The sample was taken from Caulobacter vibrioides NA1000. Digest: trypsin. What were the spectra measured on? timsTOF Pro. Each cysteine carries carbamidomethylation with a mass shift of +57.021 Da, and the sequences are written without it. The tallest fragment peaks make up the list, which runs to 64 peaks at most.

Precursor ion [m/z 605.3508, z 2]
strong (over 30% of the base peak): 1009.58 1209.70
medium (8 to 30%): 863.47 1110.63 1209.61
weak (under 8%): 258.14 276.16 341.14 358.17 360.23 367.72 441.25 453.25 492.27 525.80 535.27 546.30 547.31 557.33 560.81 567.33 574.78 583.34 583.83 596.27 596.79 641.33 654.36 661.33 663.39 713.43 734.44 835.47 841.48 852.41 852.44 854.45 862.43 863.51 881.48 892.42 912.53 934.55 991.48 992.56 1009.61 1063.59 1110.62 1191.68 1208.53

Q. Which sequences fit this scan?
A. VTPAQRPIAEK (0.99)

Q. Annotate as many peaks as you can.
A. y2 +EK 276.16, y5 +PIA 557.33, y6 +R 713.43, y7 +Q 841.48, y8 +A 912.53, y9 +P 1009.58, y10 +T 1110.63, b8 863.51, b9 +A 934.55, b10 +E 1063.59, y9-NH3 992.56, y10-NH3^2+ 547.31, prec 1209.70, int(PAQR) 453.25, int(PAQRPI) 663.39

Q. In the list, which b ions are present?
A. b8, b9 and b10.